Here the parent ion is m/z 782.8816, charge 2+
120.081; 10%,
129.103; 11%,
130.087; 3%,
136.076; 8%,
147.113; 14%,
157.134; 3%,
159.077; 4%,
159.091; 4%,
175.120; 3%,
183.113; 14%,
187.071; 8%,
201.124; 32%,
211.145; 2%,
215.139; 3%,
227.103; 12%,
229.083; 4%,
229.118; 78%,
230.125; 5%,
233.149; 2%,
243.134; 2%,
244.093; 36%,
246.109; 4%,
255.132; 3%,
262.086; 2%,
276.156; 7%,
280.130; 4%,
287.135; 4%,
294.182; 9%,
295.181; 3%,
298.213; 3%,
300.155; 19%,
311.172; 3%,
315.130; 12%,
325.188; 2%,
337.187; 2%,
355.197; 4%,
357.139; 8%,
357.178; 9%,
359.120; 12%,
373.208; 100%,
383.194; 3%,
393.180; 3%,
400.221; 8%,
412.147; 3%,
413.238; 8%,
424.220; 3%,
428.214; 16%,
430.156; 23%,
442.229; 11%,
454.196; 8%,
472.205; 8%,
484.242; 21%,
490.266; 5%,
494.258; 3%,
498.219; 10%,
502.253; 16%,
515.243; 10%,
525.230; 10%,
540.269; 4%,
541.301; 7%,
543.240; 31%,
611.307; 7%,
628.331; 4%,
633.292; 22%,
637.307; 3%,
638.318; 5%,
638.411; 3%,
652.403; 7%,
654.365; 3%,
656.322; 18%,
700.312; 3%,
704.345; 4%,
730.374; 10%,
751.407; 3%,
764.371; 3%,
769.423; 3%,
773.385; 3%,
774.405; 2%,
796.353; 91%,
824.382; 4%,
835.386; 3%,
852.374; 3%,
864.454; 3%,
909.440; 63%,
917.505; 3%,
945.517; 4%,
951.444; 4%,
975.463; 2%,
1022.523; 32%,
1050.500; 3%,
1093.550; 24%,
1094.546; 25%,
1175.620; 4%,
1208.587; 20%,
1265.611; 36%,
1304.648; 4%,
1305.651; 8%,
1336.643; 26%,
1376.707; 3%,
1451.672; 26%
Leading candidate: IDAGDALIYMEPEK
Chance of being right: 99%
Modifications: none; Molecular formula: C69H109N15O24S; Calculated mass: 1563.7491 Da; Precursor mass error: -0.3 ppm; Organism: Homo sapiens; Precursor neutral mass: 1563.749 Da
Interpreted peaks:
  373.21 y3
  796.35 y6
  229.12 b2
  909.44 y7
  244.09 int(DAG)
  1265.61 y11
  201.12 a2
  1022.52 y8
  543.24 b6
  1336.64 y12
  1451.67 y13
  633.29 y5
  484.24 y4-18
  1208.59 y10
  300.16 b3
  656.32 b7
  502.25 y4
  147.11 y1
  359.12 int(DAGD)
  315.13 int(AGDA)
  227.10 int(EP)
  129.10 y1-18
  525.23 b6-18
  515.24 a6
  357.18 b4
  136.08 immonium Y
  472.21 b5
  454.20 b5-18
  187.07 int(DA)
  413.24 int(DALI)
  276.16 y2
  638.32 b7-18
  159.08 int(DA-28)
  355.20 y3-18
  628.33 a7
  298.21 int(ALI)
  130.09 y1-17

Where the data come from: This sample is of Homo sapiens origin. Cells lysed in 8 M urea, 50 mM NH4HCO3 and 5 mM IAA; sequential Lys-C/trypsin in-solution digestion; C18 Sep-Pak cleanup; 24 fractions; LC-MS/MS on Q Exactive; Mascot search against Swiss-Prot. Conditions of this sample: run type: fraction series; strain: Hep3B; material: cells; health: hepatocellular carcinoma; method: Q Exactive, data-dependent LC-MS/MS; fraction: fraction 24. Fragmentation was done with HCD.